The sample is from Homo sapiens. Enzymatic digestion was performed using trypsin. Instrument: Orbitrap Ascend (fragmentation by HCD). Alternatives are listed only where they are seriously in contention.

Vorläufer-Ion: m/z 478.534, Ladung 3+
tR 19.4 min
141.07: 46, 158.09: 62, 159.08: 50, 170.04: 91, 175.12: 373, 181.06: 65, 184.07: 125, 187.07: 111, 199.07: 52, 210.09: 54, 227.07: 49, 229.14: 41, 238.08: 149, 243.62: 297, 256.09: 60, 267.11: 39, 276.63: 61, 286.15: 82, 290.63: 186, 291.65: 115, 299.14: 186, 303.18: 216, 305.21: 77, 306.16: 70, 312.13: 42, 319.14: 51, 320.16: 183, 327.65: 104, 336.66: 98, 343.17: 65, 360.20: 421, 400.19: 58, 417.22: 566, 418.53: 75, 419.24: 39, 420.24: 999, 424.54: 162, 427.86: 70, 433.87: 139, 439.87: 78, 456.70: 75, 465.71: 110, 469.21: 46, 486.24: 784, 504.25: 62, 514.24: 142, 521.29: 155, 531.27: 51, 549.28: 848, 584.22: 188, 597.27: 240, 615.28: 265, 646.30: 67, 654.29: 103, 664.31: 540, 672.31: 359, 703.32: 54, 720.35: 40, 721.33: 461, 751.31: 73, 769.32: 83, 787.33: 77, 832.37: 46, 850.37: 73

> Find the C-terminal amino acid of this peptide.
R (arginine).

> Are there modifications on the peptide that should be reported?
Modified: yes (a TMTpro tag on the N-terminus and phosphorylation on S6).

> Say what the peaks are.
175.12 → y1
303.18 → y2
360.20 → y3
417.22 → y4
584.22 → y5
420.24 → b1
549.28 → b2
664.31 → b3
721.33 → b4
850.37 → b5
158.09 → y1-NH3
286.15 → y2-NH3
343.17 → y3-NH3
400.19 → y4-NH3
486.24 → y5-H3PO4
243.62 → y5-H3PO4++
615.28 → y6-H3PO4
672.31 → y7-H3PO4
336.66 → y7-H3PO4++
787.33 → y8-H3PO4
531.27 → b2-H2O
646.30 → b3-H2O
703.32 → b4-H2O
832.37 → b5-H2O
521.29 → a2
159.08 → internal GE-CO
187.07 → internal GE
305.21 → whole tag

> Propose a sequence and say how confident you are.
(+304.21)-DEDGES(+79.97)GGQR
Estimated probability: 99%